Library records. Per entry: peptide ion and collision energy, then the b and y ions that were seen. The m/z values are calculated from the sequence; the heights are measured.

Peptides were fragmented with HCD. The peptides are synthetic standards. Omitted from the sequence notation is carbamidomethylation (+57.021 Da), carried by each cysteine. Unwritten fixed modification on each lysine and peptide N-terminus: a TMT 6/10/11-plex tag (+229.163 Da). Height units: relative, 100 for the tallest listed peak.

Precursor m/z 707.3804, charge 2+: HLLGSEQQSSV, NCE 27
118.086 2 y1
205.118 8 y2
292.150 9 y3
367.229 7 b1
420.209 10 y4
433.750 3 b6²⁺
480.313 12 b2
497.780 34 b7²⁺
561.809 100 b8²⁺
593.397 20 b3
605.325 65 b9²⁺
648.841 20 b10²⁺
650.419 7 b4
737.451 7 b5
821.364 3 y8
866.493 22 b6
934.448 2 y9
994.552 31 b7
1122.610 16 b8
1209.642 4 b9

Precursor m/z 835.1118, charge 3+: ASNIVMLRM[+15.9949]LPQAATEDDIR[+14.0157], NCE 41
189.135 30 y1
301.207 10 b1
302.219 100 y2
388.239 6 b2
417.246 12 y3
502.282 17 b3
532.273 3 y4
557.834 5 b8²⁺
615.366 22 b4
631.352 1 b9²⁺
687.894 1 b10²⁺
714.435 21 b5
762.363 1 y6
833.400 2 y7
845.475 71 b6
904.437 7 y8
958.559 28 b7
1032.496 1 y9
1129.548 10 y10
1242.632 2 y11

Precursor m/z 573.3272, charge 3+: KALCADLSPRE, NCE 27
148.060 3 y1
294.218 4 b1²⁺
329.736 9 b2²⁺
386.278 16 b3²⁺
401.214 4 y3
466.294 11 b4²⁺
488.246 3 y4
501.812 4 b5²⁺
559.326 100 b6²⁺
601.330 44 y5
615.868 12 b7²⁺
659.384 23 b8²⁺
716.357 2 y6
787.394 5 y7
947.425 6 y8
1060.509 2 y9
1131.546 2 y10

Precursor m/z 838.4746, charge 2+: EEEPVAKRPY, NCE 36
279.134 5 y2
359.213 26 b1
435.235 9 y3
488.255 39 b2
530.329 30 y7²⁺
594.851 14 y8²⁺
617.298 60 b3
621.361 14 b7²⁺
659.372 17 y9²⁺
699.411 51 b8²⁺
714.351 9 b4
747.938 8 b9²⁺
813.419 15 b5
863.530 18 y5
884.456 12 b6
1059.651 100 y7
1188.694 30 y8
1241.714 9 b7
1317.736 35 y9

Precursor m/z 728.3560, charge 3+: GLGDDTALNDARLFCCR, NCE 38
175.119 12 y1
287.192 8 b1
335.150 5 y2
400.276 7 b2
456.221 3 y6²⁺
457.297 3 b3
491.739 100 y7²⁺
495.180 6 y3
549.253 3 y8²⁺
572.324 14 b4
606.274 1 y9²⁺
642.249 10 y4
662.816 2 y10²⁺
687.351 28 b5
714.868 5 b12²⁺
748.858 25 y12²⁺
755.333 13 y5
771.410 2 b13²⁺
788.399 12 b6
806.372 11 y13²⁺
844.944 2 b14²⁺
859.436 17 b7
863.885 1 y14²⁺
892.396 3 y15²⁺
924.959 1 b15²⁺
948.938 1 y16²⁺
972.520 3 b8
982.471 3 y7
1004.975 5 b16²⁺
1086.563 1 b9
1201.590 8 b10

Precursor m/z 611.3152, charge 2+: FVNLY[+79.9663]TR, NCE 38
175.119 100 y1
276.167 12 y2
377.239 83 b1
476.307 44 b2
519.196 12 y3
590.350 91 b3
632.280 18 y4
703.434 79 b4
746.323 37 y5
845.392 58 y6
946.464 28 b5

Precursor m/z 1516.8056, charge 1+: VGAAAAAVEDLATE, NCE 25
329.239 12 b1
386.260 5 b2
457.297 14 b3
528.334 23 b4
599.371 34 b5
670.409 52 b6
741.446 62 b7
840.514 93 b8
969.557 60 b9
1084.584 99 b10
1188.574 5 y13
1197.668 87 b11
1268.705 100 b12
1369.752 46 b13